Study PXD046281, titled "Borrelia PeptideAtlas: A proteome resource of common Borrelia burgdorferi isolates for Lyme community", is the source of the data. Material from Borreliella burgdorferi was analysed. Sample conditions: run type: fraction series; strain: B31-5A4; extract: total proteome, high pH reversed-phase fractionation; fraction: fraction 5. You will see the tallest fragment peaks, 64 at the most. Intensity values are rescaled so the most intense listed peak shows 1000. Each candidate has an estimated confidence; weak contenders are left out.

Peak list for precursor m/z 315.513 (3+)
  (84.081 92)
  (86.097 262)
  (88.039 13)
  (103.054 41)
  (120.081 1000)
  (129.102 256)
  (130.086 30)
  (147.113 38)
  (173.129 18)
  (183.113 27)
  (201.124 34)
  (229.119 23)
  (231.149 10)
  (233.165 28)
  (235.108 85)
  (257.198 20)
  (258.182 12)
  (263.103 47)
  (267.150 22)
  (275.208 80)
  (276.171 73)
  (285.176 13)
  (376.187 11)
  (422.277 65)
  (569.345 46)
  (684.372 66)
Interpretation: LFN[+0.9840]FFKK
Match confidence: 99%
Also possible: none
Modifications: deamidation on N3
Formula: C49H69N9O10
Bond coverage: 5 of 6
Measured neutral mass: 943.517 Da
Order not shown by the fragments: L1-F2
Peak identities: 84.081 [imm. K-NH3], 86.097 [imm. L/I], 120.081 [imm. F], 129.102 [y1-H2O], 130.086 [y1-NH3], 147.113 [y1], 233.165 [a2], 235.108 [internal FN[+0.9840]-CO], 257.198 [y2-H2O], 258.182 [y2-NH3], 263.103 [internal FN[+0.9840]], 275.208 [y2], 276.171 [internal FK], 285.176 [y4++], 376.187 [b3], 422.277 [y3], 569.345 [y4], 684.372 [y5]